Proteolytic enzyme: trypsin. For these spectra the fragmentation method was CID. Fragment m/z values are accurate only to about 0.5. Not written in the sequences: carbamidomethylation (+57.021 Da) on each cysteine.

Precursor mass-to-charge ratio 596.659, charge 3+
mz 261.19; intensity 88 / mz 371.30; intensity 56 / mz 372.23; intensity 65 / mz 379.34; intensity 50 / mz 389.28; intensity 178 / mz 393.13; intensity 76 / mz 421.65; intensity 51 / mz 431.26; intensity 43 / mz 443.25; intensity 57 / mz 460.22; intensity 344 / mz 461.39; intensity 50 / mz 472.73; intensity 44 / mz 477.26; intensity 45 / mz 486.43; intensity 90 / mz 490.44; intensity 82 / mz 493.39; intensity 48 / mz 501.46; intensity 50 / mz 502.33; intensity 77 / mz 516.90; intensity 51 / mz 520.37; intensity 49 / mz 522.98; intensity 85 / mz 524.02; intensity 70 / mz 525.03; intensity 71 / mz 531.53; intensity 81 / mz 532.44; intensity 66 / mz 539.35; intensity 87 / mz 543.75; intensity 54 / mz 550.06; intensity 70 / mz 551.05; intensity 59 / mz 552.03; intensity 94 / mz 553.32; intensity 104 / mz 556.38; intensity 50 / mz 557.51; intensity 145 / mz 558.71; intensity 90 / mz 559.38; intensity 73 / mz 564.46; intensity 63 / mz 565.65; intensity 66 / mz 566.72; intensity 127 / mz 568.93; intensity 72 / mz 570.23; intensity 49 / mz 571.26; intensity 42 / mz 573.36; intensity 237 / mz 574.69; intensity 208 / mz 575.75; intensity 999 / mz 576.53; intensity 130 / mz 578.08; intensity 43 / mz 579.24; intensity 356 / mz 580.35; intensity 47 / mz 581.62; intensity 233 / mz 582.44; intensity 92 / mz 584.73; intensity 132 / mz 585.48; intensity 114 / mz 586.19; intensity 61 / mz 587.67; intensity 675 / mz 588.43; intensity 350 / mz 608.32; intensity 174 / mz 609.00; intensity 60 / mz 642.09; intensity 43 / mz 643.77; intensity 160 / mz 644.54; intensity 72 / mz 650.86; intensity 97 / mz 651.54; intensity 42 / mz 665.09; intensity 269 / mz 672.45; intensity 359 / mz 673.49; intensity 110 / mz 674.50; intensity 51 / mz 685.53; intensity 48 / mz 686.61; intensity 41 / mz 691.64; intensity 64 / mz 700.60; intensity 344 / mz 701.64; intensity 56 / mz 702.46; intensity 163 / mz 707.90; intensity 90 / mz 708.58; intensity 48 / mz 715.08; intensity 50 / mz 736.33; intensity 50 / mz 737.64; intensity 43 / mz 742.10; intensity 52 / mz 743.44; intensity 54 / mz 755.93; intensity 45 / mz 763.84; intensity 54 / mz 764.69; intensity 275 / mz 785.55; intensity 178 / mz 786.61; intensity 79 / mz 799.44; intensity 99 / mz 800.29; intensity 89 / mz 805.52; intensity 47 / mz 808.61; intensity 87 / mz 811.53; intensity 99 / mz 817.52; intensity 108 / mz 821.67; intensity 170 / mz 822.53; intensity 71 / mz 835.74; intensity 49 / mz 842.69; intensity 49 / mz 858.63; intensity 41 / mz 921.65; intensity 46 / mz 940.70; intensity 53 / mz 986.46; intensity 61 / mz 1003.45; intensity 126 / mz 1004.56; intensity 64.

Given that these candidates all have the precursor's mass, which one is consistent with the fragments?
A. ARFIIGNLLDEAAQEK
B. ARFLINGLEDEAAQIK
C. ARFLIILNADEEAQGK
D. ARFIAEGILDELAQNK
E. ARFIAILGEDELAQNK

The answer is E. Count of matched b and y ions: 6 for A, 9 for B, 5 for C, 17 for D and 24 for E.

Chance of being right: 99%
Peak labels: 261.19 -> y2+; 372.23 -> y3-NH3+; 389.28 -> y3+; 443.25 -> y4-NH3+; 460.22 -> y4+; 461.39 -> y4+ iso1; 486.43 -> b9++; 502.33 -> y9++; 556.38 -> y5-NH3+; 559.38 -> b5+; 573.36 -> y5+; 608.32 -> b11++; 650.86 -> y12++; 665.09 -> b12++; 672.45 -> b6+; 673.49 -> b6+ iso1; 700.60 -> b13++; 702.46 -> y6+; 764.69 -> b14++; 785.55 -> b7+; 786.61 -> b7+ iso1; 799.44 -> y7-H2O+; 817.52 -> y7+; 821.67 -> b15++; 1003.45 -> y9+; 1004.56 -> y9+ iso1